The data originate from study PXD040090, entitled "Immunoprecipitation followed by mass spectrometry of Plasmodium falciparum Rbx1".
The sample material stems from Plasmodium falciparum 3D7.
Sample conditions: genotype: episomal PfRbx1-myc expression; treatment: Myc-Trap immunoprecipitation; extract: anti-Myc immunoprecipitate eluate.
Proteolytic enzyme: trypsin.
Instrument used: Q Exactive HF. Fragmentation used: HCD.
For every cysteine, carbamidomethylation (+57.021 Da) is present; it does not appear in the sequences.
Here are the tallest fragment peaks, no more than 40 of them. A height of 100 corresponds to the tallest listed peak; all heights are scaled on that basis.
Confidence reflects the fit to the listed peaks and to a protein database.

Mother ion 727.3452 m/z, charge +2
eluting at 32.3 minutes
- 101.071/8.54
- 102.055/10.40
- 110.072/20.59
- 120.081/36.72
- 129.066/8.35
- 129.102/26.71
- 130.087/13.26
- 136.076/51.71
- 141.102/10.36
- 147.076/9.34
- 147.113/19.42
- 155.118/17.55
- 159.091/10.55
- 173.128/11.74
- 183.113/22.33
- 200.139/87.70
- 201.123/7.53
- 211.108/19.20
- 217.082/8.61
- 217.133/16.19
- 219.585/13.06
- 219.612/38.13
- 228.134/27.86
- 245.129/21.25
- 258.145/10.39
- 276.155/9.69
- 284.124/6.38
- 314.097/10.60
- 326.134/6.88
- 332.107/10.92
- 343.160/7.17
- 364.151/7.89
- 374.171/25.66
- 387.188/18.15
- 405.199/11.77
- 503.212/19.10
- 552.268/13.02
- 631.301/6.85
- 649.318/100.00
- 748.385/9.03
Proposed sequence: NLDSEFVPFEEK
Match confidence: 99%
Other contenders: nothing close
Modifications: none | Molecular formula: C66H96N14O23 | Monoisotopic mass: 1452.6773 Da | Mass error: -1.0 ppm | Cleavages seen: 8 of 11
Peak identities:
* 102.055 = E immonium
* 120.081 = F immonium
* 129.102 = y1-H2O
* 130.087 = y1-NH3
* 147.113 = y1
* 200.139 = a2
* 211.108 = b2-NH3
* 217.082 = SE internal
* 217.133 = PF-CO internal
* 228.134 = b2
* 245.129 = PF internal
* 258.145 = y2-H2O
* 276.155 = y2
* 314.097 = DSE-H2O internal
* 326.134 = b3-NH3
* 332.107 = DSE internal
* 343.160 = b3
* 364.151 = SEF internal
* 374.171 = PFE internal
* 387.188 = y3-H2O
* 405.199 = y3
* 503.212 = PFEE internal
* 552.268 = y4
* 631.301 = y5-H2O
* 649.318 = y5
* 748.385 = y6